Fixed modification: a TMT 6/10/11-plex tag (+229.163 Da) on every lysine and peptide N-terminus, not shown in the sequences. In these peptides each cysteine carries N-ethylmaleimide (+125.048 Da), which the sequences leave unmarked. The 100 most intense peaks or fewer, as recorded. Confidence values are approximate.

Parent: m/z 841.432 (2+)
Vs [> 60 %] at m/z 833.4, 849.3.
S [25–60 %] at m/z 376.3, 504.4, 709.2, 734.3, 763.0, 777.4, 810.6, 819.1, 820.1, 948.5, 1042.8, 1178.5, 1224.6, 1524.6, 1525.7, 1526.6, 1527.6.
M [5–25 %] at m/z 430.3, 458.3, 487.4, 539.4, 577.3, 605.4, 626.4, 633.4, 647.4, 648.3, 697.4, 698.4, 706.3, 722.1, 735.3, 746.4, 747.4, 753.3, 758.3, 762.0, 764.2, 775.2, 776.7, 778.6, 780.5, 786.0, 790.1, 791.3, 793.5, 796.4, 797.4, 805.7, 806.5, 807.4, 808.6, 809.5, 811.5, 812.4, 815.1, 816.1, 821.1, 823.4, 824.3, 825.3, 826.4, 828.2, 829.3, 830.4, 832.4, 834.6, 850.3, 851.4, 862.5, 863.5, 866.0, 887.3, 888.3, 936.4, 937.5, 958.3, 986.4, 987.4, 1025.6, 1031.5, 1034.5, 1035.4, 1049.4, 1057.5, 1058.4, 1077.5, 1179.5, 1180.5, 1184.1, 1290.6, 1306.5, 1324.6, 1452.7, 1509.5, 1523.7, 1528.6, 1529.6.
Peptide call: CFEDSLEQK 99%
Modifications: only the fixed ones; Elemental formula: C68[13C]8H118N14[15N]2O24S; Calculated mass: 1680.8435 Da; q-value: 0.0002; From protein: Reticulon-4 (Rtn4, Q99P72); Protein positions: 404-412; Protein's organism: Mus musculus; Neutral mass: 1680.849 Da; Residues whose order the peaks leave open: none
Peak assignments:
* 376.3 = y1
* 504.4 = y2
* 633.4 = y3
* 746.4 = y4
* 833.4 = y5
* 948.5 = y6
* 1077.5 = y7
* 539.4 = y7++
* 1224.6 = y8
* 458.3 = b1
* 605.4 = b2
* 734.3 = b3
* 849.3 = b4
* 936.4 = b5
* 1049.4 = b6
* 1178.5 = b7
* 1306.5 = b8
* 1031.5 = b6-H2O
* 430.3 = a1
* 577.3 = a2
* 706.3 = a3
* 832.4 = p-H2O++
* 735.3 = b3 isotope
* 834.6 = y5 isotope
* 850.3 = b4 isotope
* 937.5 = b5 isotope
* 1179.5 = b7 isotope

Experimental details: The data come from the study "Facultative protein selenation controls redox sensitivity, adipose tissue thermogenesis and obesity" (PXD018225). The sample was sourced from Mus musculus. Cleavage enzyme: trypsin. Fragment spectra were generated by CID and measured on LTQ Orbitrap Velos. Expect fragment mass errors of up to 0.5 m/z.